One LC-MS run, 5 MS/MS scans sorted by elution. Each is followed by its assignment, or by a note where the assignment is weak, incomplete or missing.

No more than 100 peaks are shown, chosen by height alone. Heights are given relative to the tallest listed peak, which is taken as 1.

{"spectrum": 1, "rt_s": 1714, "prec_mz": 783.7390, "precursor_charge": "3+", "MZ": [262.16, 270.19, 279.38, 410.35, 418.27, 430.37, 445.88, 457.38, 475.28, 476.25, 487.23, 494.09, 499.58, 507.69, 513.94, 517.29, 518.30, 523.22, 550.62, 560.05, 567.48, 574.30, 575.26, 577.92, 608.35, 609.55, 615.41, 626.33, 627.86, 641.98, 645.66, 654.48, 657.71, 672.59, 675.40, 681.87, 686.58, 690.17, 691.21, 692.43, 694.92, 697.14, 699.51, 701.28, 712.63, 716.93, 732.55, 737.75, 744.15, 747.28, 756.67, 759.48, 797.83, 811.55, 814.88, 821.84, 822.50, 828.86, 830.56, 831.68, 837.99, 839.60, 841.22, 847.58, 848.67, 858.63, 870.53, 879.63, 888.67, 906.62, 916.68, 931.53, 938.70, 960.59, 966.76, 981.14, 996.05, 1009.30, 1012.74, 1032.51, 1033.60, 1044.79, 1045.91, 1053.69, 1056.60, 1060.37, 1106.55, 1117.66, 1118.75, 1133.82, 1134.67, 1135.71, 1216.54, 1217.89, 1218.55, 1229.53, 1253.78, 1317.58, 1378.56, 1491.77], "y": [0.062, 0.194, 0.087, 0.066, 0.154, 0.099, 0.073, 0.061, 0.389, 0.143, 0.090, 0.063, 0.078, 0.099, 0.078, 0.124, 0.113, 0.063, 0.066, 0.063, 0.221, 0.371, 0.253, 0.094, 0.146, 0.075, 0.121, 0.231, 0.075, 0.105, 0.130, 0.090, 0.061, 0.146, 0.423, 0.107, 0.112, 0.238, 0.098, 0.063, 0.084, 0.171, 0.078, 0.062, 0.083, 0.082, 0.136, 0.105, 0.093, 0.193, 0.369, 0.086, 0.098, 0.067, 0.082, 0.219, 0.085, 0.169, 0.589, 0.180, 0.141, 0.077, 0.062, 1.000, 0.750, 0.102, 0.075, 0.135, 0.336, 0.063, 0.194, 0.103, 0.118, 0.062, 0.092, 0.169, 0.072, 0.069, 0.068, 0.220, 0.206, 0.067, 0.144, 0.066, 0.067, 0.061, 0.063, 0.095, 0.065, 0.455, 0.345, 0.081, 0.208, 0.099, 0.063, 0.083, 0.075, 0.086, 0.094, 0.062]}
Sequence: LM[+15.9949]EGKDPATTGVTK[+57.0215]ATTVGGVSR (0.90)
Modified residues: oxidation on M2 and carbamidomethylation on K14; Formula: C97H169N29O36S; Cleavages seen: 11 of 22; Measured neutral mass: 2348.195 Da
Identified fragments: 262.16 y2+, 418.27 y4+, 475.28 y5+, 476.25 y5+ iso1, 567.48 y11++, 574.30 y6+, 645.66 y13++, 675.40 y7+, 690.17 b6+, 691.21 b6+ iso1, 828.86 b16-H2O++, 830.56 y17++, 837.99 b16++, 847.58 y9+, 888.67 b17++, 966.76 b19++, 1032.51 y10+, 1060.37 b10+, 1216.54 b12+, 1317.58 b13+, 1491.77 y15+

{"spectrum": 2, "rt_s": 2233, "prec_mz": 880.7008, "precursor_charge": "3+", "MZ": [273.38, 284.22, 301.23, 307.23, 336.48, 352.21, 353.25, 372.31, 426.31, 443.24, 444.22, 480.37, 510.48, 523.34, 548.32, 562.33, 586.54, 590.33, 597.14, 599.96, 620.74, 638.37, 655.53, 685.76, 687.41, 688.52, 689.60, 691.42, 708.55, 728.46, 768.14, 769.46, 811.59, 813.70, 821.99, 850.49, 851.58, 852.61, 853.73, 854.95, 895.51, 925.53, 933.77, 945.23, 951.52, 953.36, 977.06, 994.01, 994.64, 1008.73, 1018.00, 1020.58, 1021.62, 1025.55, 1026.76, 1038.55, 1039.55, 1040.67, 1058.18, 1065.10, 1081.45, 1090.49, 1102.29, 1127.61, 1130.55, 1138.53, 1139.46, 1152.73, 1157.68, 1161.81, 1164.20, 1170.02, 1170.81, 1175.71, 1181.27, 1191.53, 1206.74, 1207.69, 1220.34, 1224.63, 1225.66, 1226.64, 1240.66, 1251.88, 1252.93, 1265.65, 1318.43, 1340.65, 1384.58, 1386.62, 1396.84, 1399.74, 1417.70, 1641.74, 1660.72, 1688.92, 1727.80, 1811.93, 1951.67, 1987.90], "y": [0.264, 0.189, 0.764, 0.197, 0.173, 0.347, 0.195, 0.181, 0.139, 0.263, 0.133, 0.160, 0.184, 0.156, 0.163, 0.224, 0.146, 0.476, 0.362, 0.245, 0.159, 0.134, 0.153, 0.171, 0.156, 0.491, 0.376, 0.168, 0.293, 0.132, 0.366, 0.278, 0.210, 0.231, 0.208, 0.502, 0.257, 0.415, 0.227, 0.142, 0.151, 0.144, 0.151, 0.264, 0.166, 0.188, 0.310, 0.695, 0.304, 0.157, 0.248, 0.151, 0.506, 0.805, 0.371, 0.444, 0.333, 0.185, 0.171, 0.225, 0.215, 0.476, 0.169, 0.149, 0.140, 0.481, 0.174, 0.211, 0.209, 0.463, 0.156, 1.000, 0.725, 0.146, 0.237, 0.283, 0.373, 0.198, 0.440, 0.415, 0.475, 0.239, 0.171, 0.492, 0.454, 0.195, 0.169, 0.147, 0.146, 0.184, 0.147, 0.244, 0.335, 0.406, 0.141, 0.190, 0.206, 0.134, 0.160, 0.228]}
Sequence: HYC[+57.0215]EPYTSWC[+57.0215]QEM[+15.9949]YSQTKPK with an M+1 precursor (0.45) / HYC[+57.0215]EPYTSWC[+57.0215]Q[+0.9840]EM[+15.9949]YSQTKPK (0.40)
Measured neutral mass: 2639.081 Da (M+1 peak)
Identified fragments, assuming the first: 301.23 b2+, 372.31 y3+, 443.24 b3-H2O+, 562.33 a4+, 590.33 b4+, 687.41 b5+, 688.52 y6+, 708.55 y11++, 850.49 b6+, 851.58 y7+, 951.52 b7+, 977.06 y15++, 1025.55 y16++, 1038.55 b8+, 1039.55 b8+ iso1, 1127.61 y9+, 1170.02 y18++, 1224.63 b9+, 1251.88 y19++, 1384.58 b10+, 1641.74 b12+, 1688.92 y13+, 1951.67 b14+

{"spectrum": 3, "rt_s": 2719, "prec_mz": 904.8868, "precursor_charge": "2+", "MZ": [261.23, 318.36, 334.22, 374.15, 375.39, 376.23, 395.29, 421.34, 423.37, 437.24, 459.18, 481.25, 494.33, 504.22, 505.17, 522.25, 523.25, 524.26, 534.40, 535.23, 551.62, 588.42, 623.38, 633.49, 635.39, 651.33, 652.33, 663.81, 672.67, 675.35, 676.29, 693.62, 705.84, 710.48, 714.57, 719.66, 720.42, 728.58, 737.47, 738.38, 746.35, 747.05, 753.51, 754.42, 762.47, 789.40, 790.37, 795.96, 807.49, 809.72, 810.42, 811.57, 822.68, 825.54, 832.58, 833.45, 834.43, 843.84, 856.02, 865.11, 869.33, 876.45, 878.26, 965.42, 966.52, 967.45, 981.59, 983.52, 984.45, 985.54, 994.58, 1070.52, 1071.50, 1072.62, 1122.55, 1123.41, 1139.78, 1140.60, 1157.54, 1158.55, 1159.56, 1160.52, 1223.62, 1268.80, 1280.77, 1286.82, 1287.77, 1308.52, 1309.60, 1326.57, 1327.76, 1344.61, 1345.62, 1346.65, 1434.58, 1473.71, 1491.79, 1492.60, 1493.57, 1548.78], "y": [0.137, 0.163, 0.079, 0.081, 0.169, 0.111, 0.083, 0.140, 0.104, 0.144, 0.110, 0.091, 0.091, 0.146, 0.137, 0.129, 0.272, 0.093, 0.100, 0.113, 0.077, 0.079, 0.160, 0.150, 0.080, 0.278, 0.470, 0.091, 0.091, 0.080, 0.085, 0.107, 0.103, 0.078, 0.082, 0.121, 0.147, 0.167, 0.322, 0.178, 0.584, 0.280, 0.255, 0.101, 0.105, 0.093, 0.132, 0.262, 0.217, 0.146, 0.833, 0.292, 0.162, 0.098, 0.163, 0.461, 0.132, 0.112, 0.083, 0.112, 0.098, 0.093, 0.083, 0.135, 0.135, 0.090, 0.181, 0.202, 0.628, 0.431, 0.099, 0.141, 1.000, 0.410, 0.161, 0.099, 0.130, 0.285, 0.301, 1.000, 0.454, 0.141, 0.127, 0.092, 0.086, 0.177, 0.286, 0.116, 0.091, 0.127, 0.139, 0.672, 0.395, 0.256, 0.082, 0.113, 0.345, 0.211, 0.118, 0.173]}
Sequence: FAVFGESSSSGTEM[+15.9949]N[+0.9840]NK (0.80) / FAVFGESSSSGTEM[+15.9949]NN[+0.9840]K (0.15)
Measured neutral mass: 1807.759 Da
Identified fragments, assuming the first: 261.23 y2+, 318.36 b3+, 376.23 y3+, 437.24 a4+, 494.33 a5+, 522.25 b5+, 523.25 y4+, 524.26 y4+ iso1, 623.38 a6+, 651.33 b6+, 652.33 y5+, 710.48 a7+, 720.42 b7-H2O+, 737.47 y14-H2O++, 738.38 b7+, 746.35 y14++, 753.51 y6+, 754.42 y6+ iso1, 795.96 y15++, 807.49 b8-H2O+, 810.42 y7+, 811.57 y7+ iso1, 825.54 b8+, 981.59 b10-H2O+, 984.45 y9+, 985.54 y9+ iso1, 1071.50 y10+, 1072.62 y10+ iso1, 1157.54 b12+, 1158.55 y11+, 1159.56 y11+ iso1, 1326.57 y13-H2O+, 1344.61 y13+, 1345.62 y13+ iso1, 1491.79 y14+, 1492.60 y14+ iso1, 1548.78 b15+

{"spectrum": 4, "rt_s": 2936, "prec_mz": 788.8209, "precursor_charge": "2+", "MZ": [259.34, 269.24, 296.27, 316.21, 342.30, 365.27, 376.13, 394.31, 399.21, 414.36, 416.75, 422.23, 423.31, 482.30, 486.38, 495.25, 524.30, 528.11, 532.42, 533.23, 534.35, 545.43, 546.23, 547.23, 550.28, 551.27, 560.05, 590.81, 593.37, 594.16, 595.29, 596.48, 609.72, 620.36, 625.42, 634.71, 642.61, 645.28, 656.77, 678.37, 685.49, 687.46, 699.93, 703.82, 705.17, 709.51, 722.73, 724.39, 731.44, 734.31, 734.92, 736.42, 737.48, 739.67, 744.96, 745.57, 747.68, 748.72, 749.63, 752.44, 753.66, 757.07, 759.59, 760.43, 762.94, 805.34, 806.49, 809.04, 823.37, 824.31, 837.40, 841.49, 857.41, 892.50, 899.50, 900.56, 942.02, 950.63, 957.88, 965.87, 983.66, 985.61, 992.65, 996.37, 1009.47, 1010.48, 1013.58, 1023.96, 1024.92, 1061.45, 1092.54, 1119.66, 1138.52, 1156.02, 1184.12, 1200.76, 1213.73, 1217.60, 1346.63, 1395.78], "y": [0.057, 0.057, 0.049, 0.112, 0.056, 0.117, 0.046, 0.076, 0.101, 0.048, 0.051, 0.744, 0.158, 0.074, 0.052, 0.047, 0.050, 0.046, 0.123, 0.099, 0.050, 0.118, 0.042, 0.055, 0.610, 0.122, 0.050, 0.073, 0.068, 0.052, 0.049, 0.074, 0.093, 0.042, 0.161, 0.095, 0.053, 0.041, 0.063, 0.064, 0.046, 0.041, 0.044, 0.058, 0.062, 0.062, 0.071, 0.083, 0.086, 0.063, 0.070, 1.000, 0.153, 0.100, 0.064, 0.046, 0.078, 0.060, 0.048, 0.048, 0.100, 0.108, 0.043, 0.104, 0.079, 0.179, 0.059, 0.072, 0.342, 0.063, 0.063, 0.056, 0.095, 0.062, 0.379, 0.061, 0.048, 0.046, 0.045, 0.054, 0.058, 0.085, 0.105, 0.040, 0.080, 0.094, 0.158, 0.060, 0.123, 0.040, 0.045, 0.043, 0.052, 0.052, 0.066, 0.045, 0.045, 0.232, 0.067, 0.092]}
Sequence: ETEGM[+15.9949]NYWQGW[+31.9898]K (0.90)
Modified residues: oxidation on M5 and dioxidation on W11; Formula: C69H93N17O24S; Cleavages seen: 9 of 11; Measured neutral mass: 1575.627 Da
Identified fragments: 365.27 y2+, 399.21 b4-H2O+, 422.23 y3+, 423.31 y3+ iso1, 532.42 y4-H2O+, 550.28 y4+, 551.27 y4+ iso1, 678.37 b6+, 724.39 y11++, 736.42 y5+, 737.48 y5+ iso1, 823.37 b7-H2O+, 841.49 b7+, 899.50 y6+, 900.56 y6+ iso1, 1009.47 b8-H2O+, 1010.48 b8-NH3+, 1013.58 y7+, 1138.52 b9-NH3+, 1217.60 y9+, 1346.63 y10+

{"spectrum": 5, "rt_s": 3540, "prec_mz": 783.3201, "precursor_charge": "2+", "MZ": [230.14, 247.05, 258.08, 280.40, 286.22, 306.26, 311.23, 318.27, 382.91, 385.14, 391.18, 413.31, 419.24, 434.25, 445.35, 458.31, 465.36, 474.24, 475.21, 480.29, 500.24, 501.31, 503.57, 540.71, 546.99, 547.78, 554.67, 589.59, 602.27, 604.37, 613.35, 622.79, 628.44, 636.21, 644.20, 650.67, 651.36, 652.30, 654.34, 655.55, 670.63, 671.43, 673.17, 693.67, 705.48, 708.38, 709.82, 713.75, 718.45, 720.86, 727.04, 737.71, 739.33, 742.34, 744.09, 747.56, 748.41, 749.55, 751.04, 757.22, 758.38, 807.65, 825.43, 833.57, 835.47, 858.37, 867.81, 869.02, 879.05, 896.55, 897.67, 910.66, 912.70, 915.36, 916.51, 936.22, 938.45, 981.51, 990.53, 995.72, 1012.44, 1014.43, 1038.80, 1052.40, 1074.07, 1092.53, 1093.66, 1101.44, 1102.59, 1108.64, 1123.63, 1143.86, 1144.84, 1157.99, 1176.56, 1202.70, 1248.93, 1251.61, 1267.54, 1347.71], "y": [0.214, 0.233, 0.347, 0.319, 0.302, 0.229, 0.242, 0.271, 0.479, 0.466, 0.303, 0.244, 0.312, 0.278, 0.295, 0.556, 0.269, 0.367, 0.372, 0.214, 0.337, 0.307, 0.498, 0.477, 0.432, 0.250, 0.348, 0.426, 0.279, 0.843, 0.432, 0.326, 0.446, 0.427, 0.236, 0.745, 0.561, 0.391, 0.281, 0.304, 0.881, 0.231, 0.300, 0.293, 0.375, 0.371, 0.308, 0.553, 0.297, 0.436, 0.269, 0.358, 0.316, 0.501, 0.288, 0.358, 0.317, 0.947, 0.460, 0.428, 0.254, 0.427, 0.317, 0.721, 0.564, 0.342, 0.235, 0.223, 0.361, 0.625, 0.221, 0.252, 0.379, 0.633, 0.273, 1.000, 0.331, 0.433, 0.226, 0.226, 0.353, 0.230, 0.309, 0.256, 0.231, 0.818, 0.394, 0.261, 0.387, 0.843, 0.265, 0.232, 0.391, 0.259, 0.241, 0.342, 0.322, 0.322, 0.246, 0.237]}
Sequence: FAVFGESSSSGTEM[+15.9949]N (0.35)
Measured neutral mass: 1564.626 Da
Identified fragments: 318.27 b3+, 465.36 b4+, 651.36 b6+, 654.34 y6+, 825.43 b8+, 915.36 y9+, 916.51 y9+ iso1, 1101.44 y11+, 1347.71 y13+

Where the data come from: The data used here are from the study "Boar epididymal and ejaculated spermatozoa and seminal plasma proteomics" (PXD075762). The biological source of the sample is Sus scrofa domesticus. Sample details: strain: Pietrain; material: ejaculated spermatozoa; health: mature fertile; fraction: gel band 16; extract: SDS extraction, SDS-PAGE in-gel tryptic digest. Proteins were cut into peptides with trypsin. The instrument in this experiment was LTQ Orbitrap Velos; ions were fragmented by CID. Fragment masses are of low resolution, good to about 0.5 m/z.